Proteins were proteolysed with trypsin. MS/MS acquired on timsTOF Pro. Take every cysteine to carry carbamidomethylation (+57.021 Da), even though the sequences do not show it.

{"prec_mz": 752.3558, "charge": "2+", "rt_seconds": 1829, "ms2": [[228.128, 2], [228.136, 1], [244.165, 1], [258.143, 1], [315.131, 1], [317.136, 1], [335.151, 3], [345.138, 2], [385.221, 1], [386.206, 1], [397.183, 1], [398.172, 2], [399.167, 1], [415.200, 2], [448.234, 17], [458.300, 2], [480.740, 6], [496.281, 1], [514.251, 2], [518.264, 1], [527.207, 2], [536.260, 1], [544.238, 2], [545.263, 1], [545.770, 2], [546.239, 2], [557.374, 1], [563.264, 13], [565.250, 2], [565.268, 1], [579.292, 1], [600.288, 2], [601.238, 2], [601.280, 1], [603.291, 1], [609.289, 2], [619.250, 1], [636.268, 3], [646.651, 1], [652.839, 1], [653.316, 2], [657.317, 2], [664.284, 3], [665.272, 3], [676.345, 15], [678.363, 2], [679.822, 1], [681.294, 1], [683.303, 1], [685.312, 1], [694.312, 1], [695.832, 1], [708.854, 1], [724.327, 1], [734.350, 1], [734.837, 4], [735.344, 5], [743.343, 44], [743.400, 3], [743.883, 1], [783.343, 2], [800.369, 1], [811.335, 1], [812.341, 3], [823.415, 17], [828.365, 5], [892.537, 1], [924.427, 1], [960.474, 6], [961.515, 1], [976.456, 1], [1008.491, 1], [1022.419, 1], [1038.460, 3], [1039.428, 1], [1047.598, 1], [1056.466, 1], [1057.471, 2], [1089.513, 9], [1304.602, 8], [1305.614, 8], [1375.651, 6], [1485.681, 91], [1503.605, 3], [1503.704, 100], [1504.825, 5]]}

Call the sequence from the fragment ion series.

The 2+ precursor at m/z 752.3558 corresponds to a neutral mass of 1502.697 Da.

y ladder as read from the C-terminus, with water plus a proton (19.018) as the base:
y2 335.151: +316.133 = a gap consistent with C(+57.02) + R
y3 448.234: +113.083 = L/I
y4 563.264: +115.030 = D
y5 676.345: +113.081 = L/I
y6 823.415: +147.070 = F
y7 960.474: +137.059 = H
y8 1089.513: +129.039 = E
y10 1304.602: +215.089 = a gap consistent with N + T, or Q + S
y11 1375.651: +71.049 = A
The whole peptide (MH+) lies 128.05 above the last y ion, matching Q

We read the b series from the N-terminus, starting from a proton (1.007):
b? 415.200: +414.193 = a gap (residues unknown)
b? 544.238: +129.038 = E
b? 681.294: +137.056 = H
b? 828.365: +147.071 = F
b? 1056.466: +228.101 = a gap consistent with D + L/I, or E + V, or M + P, or N + N
The last b ion falls 429.23 short of MH+ minus water, which corresponds to a gap (residues unknown)

Together the steps give QA[215.089 Da]EHFLDL[316.133 Da], with each open stretch written as its mass. Leu and Ile weigh the same, so both are written L.

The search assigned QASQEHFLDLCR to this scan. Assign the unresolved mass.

Gap 215.089 -> SQ (215.091)
Gap 316.133 -> C[Carbamidomethyl]R (316.132)
Calculated mass 1502.694 Da; observed 1502.697 Da.

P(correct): 0.99
Interpreted peaks:
- y2, 335.151
- b4-H2O, 397.183
- b4-NH3, 398.172
- b4, 415.200
- y3, 448.234
- y7^2+, 480.740
- b5-NH3, 527.207
- y8-H2O^2+, 536.260
- b5, 544.238
- y8^2+, 545.263
- y4-NH3, 546.239
- y4, 563.264
- y9-H2O^2+, 600.288
- y9^2+, 609.289
- y5, 676.345
- y11-NH3^2+, 679.822
- b6, 681.294
- parent-H2O^2+, 743.343
- a7, 800.369
- b7-NH3, 811.335
- y6, 823.415
- b7, 828.365
- b8-NH3, 924.427
- y7, 960.474
- b9-H2O, 1038.460
- b9, 1056.466
- b9 13C, 1057.471
- y8, 1089.513
- y10, 1304.602
- y10 13C, 1305.614
- y11, 1375.651
- parent, 1503.704